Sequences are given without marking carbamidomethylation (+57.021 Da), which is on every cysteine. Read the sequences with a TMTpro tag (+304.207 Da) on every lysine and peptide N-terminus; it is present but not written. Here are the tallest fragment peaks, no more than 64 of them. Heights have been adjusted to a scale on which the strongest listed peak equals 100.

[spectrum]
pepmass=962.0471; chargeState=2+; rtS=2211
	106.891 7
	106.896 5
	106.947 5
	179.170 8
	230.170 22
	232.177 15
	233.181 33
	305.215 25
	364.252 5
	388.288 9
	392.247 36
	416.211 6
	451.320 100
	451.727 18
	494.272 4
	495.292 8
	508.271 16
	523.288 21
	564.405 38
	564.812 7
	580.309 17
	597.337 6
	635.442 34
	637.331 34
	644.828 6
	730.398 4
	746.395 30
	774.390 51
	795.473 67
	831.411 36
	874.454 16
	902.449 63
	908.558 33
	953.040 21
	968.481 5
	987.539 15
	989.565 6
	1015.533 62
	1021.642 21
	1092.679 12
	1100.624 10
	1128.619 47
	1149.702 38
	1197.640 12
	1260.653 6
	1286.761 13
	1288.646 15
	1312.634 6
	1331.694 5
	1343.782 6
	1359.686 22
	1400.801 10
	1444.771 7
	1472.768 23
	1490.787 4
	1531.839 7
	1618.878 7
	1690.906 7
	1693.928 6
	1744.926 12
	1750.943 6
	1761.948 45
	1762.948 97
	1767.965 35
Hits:
1. SMGGHGALICALK (confidence 0.99)
Modified residues: only the fixed ones; Calculated mass: 1922.0727 Da; Mass error: +3.6 ppm; Matched intensity: 73%; Bond coverage: 12 of 12; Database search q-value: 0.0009; Protein: S-formylglutathione hydrolase (ESD, P10768); Residues: 149-161; Species: Homo sapiens; Termini: one end was not made by the enzyme; Order not shown by the fragments: none
Ions assigned:
mz,ion
305.215,cleaved tag
364.252,a1
392.247,b1
416.211,b6^2
451.320,y1
451.727,b7^2
495.292,a2
508.271,b8^2
523.288,b2
564.405,y2
564.812,b9^2
580.309,b3
635.442,y3
637.331,b4
644.828,b10^2
746.395,a5
774.390,b5
795.473,y4
831.411,b6
874.454,a7
902.449,b7
908.558,y5
953.040,precursor-H2O^2
987.539,a8
1015.533,b8
1021.642,y6
1092.679,y7
1100.624,a9
1128.619,b9
1149.702,y8
1260.653,a10
1286.761,y9
1288.646,b10
1331.694,a11
1343.782,y10
1359.686,b11
1400.801,y11
1444.771,a12
1472.768,b12
1531.839,y12

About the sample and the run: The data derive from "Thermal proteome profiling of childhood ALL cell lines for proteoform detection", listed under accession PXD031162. The sample comes from Homo sapiens. Recorded for this sample: material: cells; health: childhood B cell precursor acute lymphoblastic leukemia; extract: soluble protein after heat treatment; fraction: 57. Digestion of the proteins employed trypsin. Acquired on Q Exactive HF with HCD.